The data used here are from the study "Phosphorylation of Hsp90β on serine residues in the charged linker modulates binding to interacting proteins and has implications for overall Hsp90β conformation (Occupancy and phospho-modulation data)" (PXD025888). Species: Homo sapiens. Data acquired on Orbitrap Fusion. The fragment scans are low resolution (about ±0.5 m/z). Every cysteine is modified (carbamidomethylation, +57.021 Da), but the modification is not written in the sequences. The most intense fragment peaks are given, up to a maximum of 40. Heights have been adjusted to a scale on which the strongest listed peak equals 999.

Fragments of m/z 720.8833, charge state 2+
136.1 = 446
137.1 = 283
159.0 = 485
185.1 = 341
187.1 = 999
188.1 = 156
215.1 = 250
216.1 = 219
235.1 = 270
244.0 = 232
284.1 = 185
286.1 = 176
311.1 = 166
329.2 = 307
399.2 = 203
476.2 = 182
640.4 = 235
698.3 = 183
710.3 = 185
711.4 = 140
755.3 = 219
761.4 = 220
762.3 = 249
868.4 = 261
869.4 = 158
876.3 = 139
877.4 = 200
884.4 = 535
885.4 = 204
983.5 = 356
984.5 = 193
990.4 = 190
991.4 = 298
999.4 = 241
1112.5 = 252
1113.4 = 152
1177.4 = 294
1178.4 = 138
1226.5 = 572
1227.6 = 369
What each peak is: none made
Peptide call: unknown
Measured neutral mass: 1439.752 Da